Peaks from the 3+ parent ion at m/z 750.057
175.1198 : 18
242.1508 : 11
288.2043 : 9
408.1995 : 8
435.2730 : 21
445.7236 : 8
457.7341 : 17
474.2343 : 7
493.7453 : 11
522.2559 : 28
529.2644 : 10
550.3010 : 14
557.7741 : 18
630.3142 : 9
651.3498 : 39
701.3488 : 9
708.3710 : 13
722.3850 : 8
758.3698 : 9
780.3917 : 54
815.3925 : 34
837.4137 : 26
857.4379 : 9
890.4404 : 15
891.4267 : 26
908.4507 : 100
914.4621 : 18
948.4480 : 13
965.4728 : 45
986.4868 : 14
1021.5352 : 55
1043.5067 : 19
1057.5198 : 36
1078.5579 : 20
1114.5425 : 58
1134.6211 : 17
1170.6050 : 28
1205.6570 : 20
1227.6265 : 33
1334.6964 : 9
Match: [Carbamidomethyl]-KSDLEANVEALIQETDFLR, 25%; KSDLE[Carbamidomethyl]ANVEALIQETDFLR, 15%; KSD[Carbamidomethyl]LEANVEALIQETDFLR, 15%; K[Carbamidomethyl]SDLEANVEALIQETDFLR, 15%
The peaks do not settle the modification site.
Assigned peaks (top candidate):
175.1198 : 18 (y1)
242.1508 : 11 (internal-IQ)
288.2043 : 9 (y2)
408.1995 : 8 (b7^2+)
435.2730 : 21 (y3)
445.7236 : 8 (y7-18^2+)
457.7341 : 17 (b8^2+)
474.2343 : 7 (unassigned)
493.7453 : 11 (unassigned)
522.2559 : 28 (b9^2+)
529.2644 : 10 (unassigned)
550.3010 : 14 (y4)
557.7741 : 18 (b10^2+)
630.3142 : 9 (b5)
651.3498 : 39 (y5)
701.3488 : 9 (b6)
708.3710 : 13 (unassigned)
722.3850 : 8 (unassigned)
758.3698 : 9 (unassigned)
780.3917 : 54 (y6)
815.3925 : 34 (b7)
837.4137 : 26 (unassigned)
857.4379 : 9 (unassigned)
890.4404 : 15 (y7-18)
891.4267 : 26 (y7-17)
908.4507 : 100 (y7)
914.4621 : 18 (b8)
948.4480 : 13 (unassigned)
965.4728 : 45 (unassigned)
986.4868 : 14 (unassigned)
1021.5352 : 55 (y8)
1043.5067 : 19 (b9)
1057.5198 : 36 (unassigned)
1078.5579 : 20 (unassigned)
1114.5425 : 58 (b10)
1134.6211 : 17 (y9)
1170.6050 : 28 (unassigned)
1205.6570 : 20 (y10)
1227.6265 : 33 (b11)
1334.6964 : 9 (y11)

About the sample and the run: Proteins were subjected to digestion with trypsin. Acquisition details: instrument Orbitrap Fusion Lumos, fragmentation HCD.